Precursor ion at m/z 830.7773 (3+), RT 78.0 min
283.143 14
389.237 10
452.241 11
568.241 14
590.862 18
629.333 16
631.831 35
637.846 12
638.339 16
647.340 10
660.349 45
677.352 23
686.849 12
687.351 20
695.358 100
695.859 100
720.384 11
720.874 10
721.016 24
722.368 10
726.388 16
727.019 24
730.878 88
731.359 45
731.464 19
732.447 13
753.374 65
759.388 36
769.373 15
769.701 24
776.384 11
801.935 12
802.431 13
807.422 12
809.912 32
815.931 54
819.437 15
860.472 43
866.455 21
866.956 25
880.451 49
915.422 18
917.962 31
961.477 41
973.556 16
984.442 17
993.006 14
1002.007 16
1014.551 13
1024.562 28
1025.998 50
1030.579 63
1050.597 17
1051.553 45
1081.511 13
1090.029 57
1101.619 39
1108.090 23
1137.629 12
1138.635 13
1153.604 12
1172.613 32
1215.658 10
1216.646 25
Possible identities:
#1 ALEEPLRQISHN[Deamidated]AGLEGSVVLQ[Deamidated]K - probable
Precursor error: -1.0 ppm
Explained intensity: 55%
Cleavages seen: 15 of 22
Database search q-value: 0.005
Neutral mass: 2489.310 Da
Order taken from the database: A1-L2, P5-I9, G17-V19
Marked peaks: {"y3+": 389.24, "y8+": 860.47, "y9+": 973.56, "y10+": 1030.58, "y11+": 1101.62, "y12+": 1216.65, "y13++": 677.35, "y14++": 720.87, "y19++": 1024.56, "y20+++": 726.39, "y21++": 1153.60, "b9+": 1050.60, "b10+": 1137.63, "b11++": 637.85, "b12++": 695.36, "b13++": 730.88, "b14++": 759.39, "b15++": 815.93, "b16++": 880.45, "b19++": 1002.01, "b20++": 1051.55, "b21++": 1108.09, "b22++": 1172.61, "b11-NH3++": 629.33, "b12-NH3++": 686.85, "b13-NH3++": 722.37, "b15-NH3++": 807.42, "b19-H2O++": 993.01, "b12-NH3++ 13C": 687.35, "b12++ 13C": 695.86, "b10+ 13C": 1138.64}

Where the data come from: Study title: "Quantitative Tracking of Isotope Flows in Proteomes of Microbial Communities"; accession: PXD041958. Proteins were proteolysed with trypsin. MS2 spectra: CID, acquired on LTQ Orbitrap Velos.